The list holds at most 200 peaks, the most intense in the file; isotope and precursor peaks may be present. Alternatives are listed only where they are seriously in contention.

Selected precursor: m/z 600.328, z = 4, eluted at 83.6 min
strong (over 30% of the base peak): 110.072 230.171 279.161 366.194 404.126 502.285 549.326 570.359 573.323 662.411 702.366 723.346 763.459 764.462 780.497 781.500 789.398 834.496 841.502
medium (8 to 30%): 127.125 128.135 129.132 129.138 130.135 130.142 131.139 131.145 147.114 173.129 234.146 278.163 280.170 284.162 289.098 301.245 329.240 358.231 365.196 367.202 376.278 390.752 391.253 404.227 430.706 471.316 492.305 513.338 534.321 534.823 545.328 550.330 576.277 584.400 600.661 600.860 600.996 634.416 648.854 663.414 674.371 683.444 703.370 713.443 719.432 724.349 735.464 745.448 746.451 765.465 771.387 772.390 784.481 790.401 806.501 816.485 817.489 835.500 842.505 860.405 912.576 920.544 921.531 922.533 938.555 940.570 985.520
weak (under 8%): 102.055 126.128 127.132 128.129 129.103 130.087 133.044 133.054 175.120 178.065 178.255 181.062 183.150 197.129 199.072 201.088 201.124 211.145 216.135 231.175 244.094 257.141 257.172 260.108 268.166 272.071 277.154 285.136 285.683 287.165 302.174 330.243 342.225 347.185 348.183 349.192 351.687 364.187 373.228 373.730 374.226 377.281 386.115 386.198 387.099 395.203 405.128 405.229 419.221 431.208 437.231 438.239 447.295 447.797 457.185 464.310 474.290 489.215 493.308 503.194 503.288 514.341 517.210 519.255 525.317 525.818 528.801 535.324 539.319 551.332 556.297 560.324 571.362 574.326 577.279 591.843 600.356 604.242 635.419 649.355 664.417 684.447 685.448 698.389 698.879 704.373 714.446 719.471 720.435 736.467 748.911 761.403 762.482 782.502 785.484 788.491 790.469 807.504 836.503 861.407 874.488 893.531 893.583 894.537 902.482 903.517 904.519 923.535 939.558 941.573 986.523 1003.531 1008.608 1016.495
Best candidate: (tmt)-GSQAESLTVC(cam)QDIPLGHK(tmt)
ID confidence: 0.99
Alternatives: -
Modifications: a TMT 6/10/11-plex tag on the N-terminus, carbamidomethylation on C10 and a TMT 6/10/11-plex tag on K18
Calculated monoisotopic mass: 2397.2728 Da
Backbone bonds with an ion: 15 of 17
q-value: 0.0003
Species: Desulfitobacterium hafniense
Order not shown by the fragments: G1-S2, C10-Q11
Fragment matches: {"102.055": "immonium E", "110.072": "immonium H", "126.128": "reporter", "127.125": "reporter", "127.132": "reporter", "128.129": "reporter", "128.135": "reporter", "129.132": "reporter", "129.138": "reporter", "130.135": "reporter", "130.142": "reporter", "131.139": "reporter", "131.145": "reporter", "133.044": "immonium C(cam)", "230.171": "cleaved tag", "231.175": "cleaved tag M+1", "257.172": "y2^2", "268.166": "int(PLG)", "284.162": "int(SLT-18)", "285.683": "y3^2", "302.174": "int(SLT)", "342.225": "y4^2", "374.226": "b2", "376.278": "y1", "377.281": "y1 M+1", "390.752": "y5^2", "391.253": "y5^2 M+1", "404.126": "int(C(cam)QD)", "405.128": "int(C(cam)QD) M+1", "405.229": "int(PLGH)", "447.295": "y6^2", "447.797": "y6^2 M+1", "474.290": "a3", "489.215": "int(TVC(cam)Q)", "502.285": "b3", "503.194": "int(VC(cam)QD)", "503.288": "b3 M+1", "513.338": "y2", "514.341": "y2 M+1", "517.210": "int(C(cam)QDI)", "545.328": "a4", "556.297": "b4-17", "560.324": "y8-17^2", "570.359": "y3", "571.362": "y3 M+1", "573.323": "b4", "574.326": "b4 M+1", "648.854": "y9^2", "649.355": "y9^2 M+1", "674.371": "a5", "683.444": "y4", "684.447": "y4 M+1", "685.448": "y4 M+2", "698.389": "y10^2", "702.366": "b5", "703.370": "b5 M+1", "704.373": "b5 M+2", "748.911": "y11^2", "761.403": "a6", "771.387": "b6-18", "772.390": "b6-18 M+1", "780.497": "y5", "781.500": "y5 M+1", "782.502": "y5 M+2", "789.398": "b6", "790.401": "b6 M+1", "874.488": "a7", "893.583": "y6", "902.482": "b7", "985.520": "b8-18", "986.523": "b8-18 M+1", "1003.531": "b8", "1008.608": "y7"}

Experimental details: The sample material stems from Desulfitobacterium hafniense DCB-2. Sample details: strain: DCB-2; material: cells; extract: OFF-Gel peptide fraction; fraction: 05. Proteins were cut into peptides with trypsin. Recorded with HCD fragmentation (instrument: Orbitrap Fusion Lumos).